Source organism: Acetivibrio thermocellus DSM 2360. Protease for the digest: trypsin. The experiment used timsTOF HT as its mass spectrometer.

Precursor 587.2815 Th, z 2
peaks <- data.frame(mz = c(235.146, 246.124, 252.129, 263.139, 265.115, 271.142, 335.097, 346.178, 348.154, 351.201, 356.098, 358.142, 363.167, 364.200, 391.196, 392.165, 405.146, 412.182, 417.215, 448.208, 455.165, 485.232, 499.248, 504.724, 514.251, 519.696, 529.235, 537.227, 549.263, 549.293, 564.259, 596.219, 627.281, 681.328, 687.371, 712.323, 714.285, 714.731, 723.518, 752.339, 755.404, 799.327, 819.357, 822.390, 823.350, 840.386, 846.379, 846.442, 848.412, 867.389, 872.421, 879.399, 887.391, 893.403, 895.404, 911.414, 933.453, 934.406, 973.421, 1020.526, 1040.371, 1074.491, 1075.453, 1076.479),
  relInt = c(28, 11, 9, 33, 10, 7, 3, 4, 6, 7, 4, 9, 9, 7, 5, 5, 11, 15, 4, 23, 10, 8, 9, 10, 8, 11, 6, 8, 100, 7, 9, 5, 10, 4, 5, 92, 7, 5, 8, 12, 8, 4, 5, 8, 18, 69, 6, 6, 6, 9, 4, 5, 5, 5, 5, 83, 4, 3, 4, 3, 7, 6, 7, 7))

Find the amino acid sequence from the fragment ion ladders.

The precursor ion at m/z 587.2815 carries charge 2+, so its neutral mass is 1172.548 Da.

y ions, from the C-terminus, starting at water plus a proton (19.018):
y(n) 391.196: +372.178 = maybe W + W
y(n) 448.208: +57.012 = G
y(n) 549.263: +101.055 = T
y(n) 712.323: +163.060 = Y
y(n) 840.386: +128.063 = Q
y(n) 911.414: +71.028 = A
y(n) 1074.491: +163.077 = Y
Gap from the last y ion to MH+: 99.06 = V

Putting the steps together: VYAQYTG{372.178}. This is not a full sequence.

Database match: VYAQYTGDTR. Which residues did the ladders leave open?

The gap of 372.178 is DTR, calculated 372.176.
Total: 1172.546 Da calculated, 1172.548 Da from the precursor.

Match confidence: 99%
Peaks accounted for:
a2	235.146
b2	263.139
y6-NH3++	348.154
int(YAQ)	363.167
y3	391.196
y7-NH3++	412.182
y4	448.208
y9-NH3++	529.235
y5	549.263
y6	712.323
y7-H2O	822.390
y7-NH3	823.350
y7	840.386
y8-H2O	893.403
y8	911.414
y9	1074.491